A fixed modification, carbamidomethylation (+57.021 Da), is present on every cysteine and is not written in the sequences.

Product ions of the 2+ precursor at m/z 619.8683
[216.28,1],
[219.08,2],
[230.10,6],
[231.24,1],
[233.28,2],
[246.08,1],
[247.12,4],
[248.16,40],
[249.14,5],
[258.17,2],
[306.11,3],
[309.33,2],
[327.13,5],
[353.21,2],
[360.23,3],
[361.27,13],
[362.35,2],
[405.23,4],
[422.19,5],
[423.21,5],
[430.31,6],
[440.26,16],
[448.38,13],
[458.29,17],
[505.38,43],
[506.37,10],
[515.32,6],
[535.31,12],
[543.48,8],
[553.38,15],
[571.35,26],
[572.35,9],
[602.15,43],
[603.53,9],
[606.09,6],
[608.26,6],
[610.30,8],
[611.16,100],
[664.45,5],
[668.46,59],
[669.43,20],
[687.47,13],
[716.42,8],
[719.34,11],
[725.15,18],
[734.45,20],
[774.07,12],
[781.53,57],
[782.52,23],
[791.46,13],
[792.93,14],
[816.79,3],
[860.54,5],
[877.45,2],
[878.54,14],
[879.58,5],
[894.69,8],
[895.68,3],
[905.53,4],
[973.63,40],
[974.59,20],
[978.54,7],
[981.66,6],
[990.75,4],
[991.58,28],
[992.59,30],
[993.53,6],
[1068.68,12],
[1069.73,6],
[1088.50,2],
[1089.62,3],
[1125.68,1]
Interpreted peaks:
- y2, 248.16
- b3, 258.17
- b4-H2O, 327.13
- y3, 361.27
- y3+i, 362.35
- b5-H2O, 440.26
- y4, 448.38
- b5, 458.29
- y5, 505.38
- y5+i, 506.37
- y10²⁺, 535.31
- b6-H2O, 553.38
- b6, 571.35
- b6+i, 572.35
- precursor-H2O²⁺, 611.16
- y6, 668.46
- y6+i, 669.43
- b7-H2O, 716.42
- b7, 734.45
- y7, 781.53
- y7+i, 782.52
- b8, 791.46
- b9-H2O, 860.54
- b9, 878.54
- b9+i, 879.58
- y8, 894.69
- y8+i, 895.68
- b10-H2O, 973.63
- b10-H2O+i, 974.59
- y9, 981.66
- b10, 991.58
- y10, 1068.68
- y10+i, 1069.73
Shortlist:
#1 GLSSLLYGSIPK[Label:2H(4)]: confident, 99%
Monoisotopic mass: 1237.7220 Da; Matched intensity: 71%; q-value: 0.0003; Species: Homo sapiens; Residues the ladder does not order: G1-L2, P11-K12

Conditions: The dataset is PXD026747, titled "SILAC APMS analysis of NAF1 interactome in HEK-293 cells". Sample: Homo sapiens. The sample: strain: Flp-In T-REx 293; material: cells; time: 3 h induction. Proteins were subjected to digestion with trypsin. The mass spectrometer was LTQ Orbitrap Elite. Fragment tolerance: 0.5 m/z.